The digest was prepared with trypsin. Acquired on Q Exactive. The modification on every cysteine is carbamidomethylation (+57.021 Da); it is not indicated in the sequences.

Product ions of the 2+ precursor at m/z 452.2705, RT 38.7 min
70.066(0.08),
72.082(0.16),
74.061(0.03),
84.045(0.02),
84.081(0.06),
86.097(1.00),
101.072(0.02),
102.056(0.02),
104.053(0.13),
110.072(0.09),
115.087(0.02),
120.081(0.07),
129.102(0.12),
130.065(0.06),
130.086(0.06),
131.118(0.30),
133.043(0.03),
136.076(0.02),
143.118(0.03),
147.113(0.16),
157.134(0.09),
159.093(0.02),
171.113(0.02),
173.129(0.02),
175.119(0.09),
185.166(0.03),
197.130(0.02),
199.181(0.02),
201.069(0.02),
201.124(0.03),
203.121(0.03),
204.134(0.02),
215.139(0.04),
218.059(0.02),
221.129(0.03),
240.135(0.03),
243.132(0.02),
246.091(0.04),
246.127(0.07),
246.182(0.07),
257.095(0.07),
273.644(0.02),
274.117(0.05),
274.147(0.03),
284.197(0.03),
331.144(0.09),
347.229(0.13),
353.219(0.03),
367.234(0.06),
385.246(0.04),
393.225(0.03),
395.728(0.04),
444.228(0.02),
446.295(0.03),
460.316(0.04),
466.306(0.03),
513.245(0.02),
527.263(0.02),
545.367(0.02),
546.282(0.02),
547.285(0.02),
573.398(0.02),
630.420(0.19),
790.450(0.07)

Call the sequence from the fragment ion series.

Neutral mass 902.526 Da (precursor m/z 452.2705, 2+).

y-ion series, C-terminus onward, starting at 19.018 (water plus a proton):
y1 147.113: +128.095 = K
y2 246.182: +99.069 = V
y3 347.229: +101.047 = T
y4 460.316: +113.087 = L/I
y5 573.398: +113.082 = L/I
y6 630.420: +57.022 = G
y7 790.450: +160.030 = C(+57.02)
Last y ion to MH+: 113.08 = L/I

Reading the b ions from the N-terminus, with a proton (1.007) as the start:
b? 331.144: +330.137 = a gap that this step does not resolve
b? 444.228: +113.084 = L/I

Matched to LCGLITVK, 902.526 Da calc. The masses do not tell L from I, so that choice is not read from the ladders.

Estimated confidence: firm
Identified fragments:
- imm V, 72.082
- imm T, 74.061
- imm K-NH3, 84.081
- imm L/I, 86.097
- y1-H2O, 129.102
- y1-NH3, 130.086
- imm C(cam), 133.043
- int. GL-CO, 143.118
- y1, 147.113
- int. GL, 171.113
- int. TV-CO, 173.129
- int. IT-H2O, 197.130
- int. TV, 201.124
- int. IT, 215.139
- int. CG, 218.059
- a2, 246.127
- y2, 246.182
- int. GLI, 284.197
- b3, 331.144
- y3, 347.229
- int. GLIT, 385.246
- y7²⁺, 395.728
- b4, 444.228
- y4, 460.316
- y5, 573.398
- y6, 630.420
- y7, 790.450